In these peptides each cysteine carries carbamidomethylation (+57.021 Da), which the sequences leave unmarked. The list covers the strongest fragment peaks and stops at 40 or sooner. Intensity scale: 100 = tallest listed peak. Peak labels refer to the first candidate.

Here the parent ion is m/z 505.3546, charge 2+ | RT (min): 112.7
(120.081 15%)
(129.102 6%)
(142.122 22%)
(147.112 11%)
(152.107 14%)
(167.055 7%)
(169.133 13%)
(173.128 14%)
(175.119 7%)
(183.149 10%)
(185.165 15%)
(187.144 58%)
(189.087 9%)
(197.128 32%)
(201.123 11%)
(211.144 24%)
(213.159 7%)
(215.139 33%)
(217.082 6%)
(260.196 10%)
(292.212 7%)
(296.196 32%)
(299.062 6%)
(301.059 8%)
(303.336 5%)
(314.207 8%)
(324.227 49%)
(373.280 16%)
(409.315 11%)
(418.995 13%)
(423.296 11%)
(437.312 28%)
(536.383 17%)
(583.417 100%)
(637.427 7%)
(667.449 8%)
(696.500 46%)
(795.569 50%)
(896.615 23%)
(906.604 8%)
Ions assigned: {"y1": 147.112, "y2": 260.196, "y3": 373.280, "y5": 583.417, "y5^2": 292.212, "y6": 696.500, "y7": 795.569, "y8": 896.615, "b2": 215.139, "b3": 314.207, "b6": 637.427, "y1-H2O": 129.102, "b2-H2O": 197.128, "b3-H2O": 296.196, "a2": 187.144, "internal TV-CO": 173.128, "internal LP-CO": 183.149, "internal VL-CO": 185.165, "internal TV": 201.123, "internal LP": 211.144, "internal VL": 213.159, "internal LPL": 324.227, "internal VLPL": 423.296, "internal LPLL": 437.312}
What it could be:
- LTVLPLLLK 99%
Chemical formula: C50H92N10O11
Precursor mass error: -0.1 ppm
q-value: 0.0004
Neutral mass: 1008.695 Da
Residues the ladder does not order: P5-L6

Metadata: Protein digestion was performed with trypsin. Acquisition was done on Q Exactive HF.